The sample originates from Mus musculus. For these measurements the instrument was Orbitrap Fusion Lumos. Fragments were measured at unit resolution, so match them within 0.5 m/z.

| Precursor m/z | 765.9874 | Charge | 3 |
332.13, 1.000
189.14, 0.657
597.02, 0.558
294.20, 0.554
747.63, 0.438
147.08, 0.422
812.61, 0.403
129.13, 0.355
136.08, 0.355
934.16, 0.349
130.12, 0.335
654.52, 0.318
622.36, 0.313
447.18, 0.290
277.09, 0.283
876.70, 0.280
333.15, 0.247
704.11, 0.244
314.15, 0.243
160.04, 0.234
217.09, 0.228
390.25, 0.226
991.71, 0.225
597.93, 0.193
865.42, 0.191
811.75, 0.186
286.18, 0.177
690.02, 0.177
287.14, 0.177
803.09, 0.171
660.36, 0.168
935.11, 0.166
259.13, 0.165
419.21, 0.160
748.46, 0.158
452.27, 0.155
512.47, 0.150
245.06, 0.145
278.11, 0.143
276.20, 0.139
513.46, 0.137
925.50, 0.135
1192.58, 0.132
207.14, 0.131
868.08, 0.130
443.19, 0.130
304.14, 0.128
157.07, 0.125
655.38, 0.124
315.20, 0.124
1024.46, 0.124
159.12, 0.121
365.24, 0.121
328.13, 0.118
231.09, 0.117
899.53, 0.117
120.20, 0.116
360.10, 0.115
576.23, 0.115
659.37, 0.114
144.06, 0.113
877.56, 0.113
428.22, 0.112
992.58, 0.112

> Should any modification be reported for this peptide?
Yes, as follows: phosphorylation on S1.

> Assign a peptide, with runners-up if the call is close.
S[Phospho]FDDEESVDGNRPSSAASAFK, probability 0.99

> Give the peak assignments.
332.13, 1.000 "b_3-98"
189.14, 0.657 "?"
597.02, 0.558 "y_12^2"
294.20, 0.554 "y_2"
747.63, 0.438 "y_15^2"
147.08, 0.422 "y_1"
812.61, 0.403 "?"
129.13, 0.355 "y_1-18"
136.08, 0.355 "?"
934.16, 0.349 "y_18^2"
130.12, 0.335 "?"
654.52, 0.318 "y_13^2"
622.36, 0.313 "?"
447.18, 0.290 "b_4-98"
277.09, 0.283 "y_2-17"
876.70, 0.280 "y_17^2"
333.15, 0.247 "?"
704.11, 0.244 "y_14^2"
314.15, 0.243 "?"
160.04, 0.234 "?"
217.09, 0.228 "b_2-98"
390.25, 0.226 "?"
991.71, 0.225 "y_19^2"
597.93, 0.193 "?"
865.42, 0.191 "y_9"
811.75, 0.186 "y_16^2"
286.18, 0.177 "?"
690.02, 0.177 "?"
287.14, 0.177 "?"
803.09, 0.171 "?"
660.36, 0.168 "?"
935.11, 0.166 "?"
259.13, 0.165 "?"
419.21, 0.160 "?"
748.46, 0.158 "?"
452.27, 0.155 "y_4"
512.47, 0.150 "?"
245.06, 0.145 "?"
278.11, 0.143 "?"
276.20, 0.139 "y_2-18"
513.46, 0.137 "?"
925.50, 0.135 "?"
1192.58, 0.132 "y_12"
207.14, 0.131 "?"
868.08, 0.130 "?"
443.19, 0.130 "?"
304.14, 0.128 "?"
157.07, 0.125 "?"
655.38, 0.124 "?"
315.20, 0.124 "?"
1024.46, 0.124 "?"
159.12, 0.121 "?"
365.24, 0.121 "y_3"
328.13, 0.118 "?"
231.09, 0.117 "?"
899.53, 0.117 "?"
120.20, 0.116 "imm. F"
360.10, 0.115 "?"
576.23, 0.115 "b_5-98 or y_6-18"
659.37, 0.114 "?"
144.06, 0.113 "?"
877.56, 0.113 "?"
428.22, 0.112 "?"
992.58, 0.112 "?"

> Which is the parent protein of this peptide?
CLIP-associating protein 2 (Clasp2, Q8BRT1), residues 14 to 34.

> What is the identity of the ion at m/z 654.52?
The signal at m/z 654.52 is annotated y_13^2: the last 13 residues (DGNRPSSAASAFK), charge 2+.

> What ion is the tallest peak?
m/z 332.13 is assigned as b_3-98, that is, the first 3 residues (SFD), charge 1+ after loss of phosphoric acid.